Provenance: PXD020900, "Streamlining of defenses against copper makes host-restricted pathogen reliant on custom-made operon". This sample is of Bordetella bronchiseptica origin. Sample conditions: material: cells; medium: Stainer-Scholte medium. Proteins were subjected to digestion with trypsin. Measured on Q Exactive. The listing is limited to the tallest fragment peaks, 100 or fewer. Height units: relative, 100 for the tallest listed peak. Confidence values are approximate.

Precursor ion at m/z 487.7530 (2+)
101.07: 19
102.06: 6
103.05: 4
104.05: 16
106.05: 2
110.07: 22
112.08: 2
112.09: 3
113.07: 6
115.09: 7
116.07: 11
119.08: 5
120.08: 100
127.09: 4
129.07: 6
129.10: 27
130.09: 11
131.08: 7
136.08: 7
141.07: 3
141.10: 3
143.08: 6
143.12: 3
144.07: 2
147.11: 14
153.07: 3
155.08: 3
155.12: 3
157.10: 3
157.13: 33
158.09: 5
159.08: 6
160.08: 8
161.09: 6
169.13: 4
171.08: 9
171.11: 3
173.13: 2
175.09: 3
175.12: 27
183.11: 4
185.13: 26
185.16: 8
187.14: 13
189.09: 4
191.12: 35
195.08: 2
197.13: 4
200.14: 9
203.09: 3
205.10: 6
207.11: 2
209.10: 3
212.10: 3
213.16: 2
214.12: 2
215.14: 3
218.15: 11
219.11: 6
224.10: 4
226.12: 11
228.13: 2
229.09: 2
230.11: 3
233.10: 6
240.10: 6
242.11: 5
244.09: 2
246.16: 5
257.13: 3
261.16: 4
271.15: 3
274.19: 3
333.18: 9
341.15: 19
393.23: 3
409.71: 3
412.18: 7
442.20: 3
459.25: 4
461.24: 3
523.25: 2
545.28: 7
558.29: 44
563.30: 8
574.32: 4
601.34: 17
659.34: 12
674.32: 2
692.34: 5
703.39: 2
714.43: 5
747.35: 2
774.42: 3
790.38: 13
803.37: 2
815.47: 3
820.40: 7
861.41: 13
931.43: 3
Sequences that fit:
  IAMTPQDAK: very strong, 99%
Molecular formula: C41H71N11O14S | Share of listed intensity explained: 35% | Bond coverage: 8 of 8 | From protein: Cytochrome c1 family protein (L490_4695, A0ABR4RKC3)
Assignments: 101.07 imm Q, 104.05 imm M, 129.10 y1-H2O, 130.09 y1-NH3, 147.11 y1, 157.13 a2, 185.13 b2, 200.14 y2-H2O, 218.15 y2, 333.18 y3, 341.15 PQD internal, 412.18 PQDA internal, 442.20 TPQD internal, 461.24 y4, 558.29 y5, 659.34 y6, 790.38 y7, 861.41 y8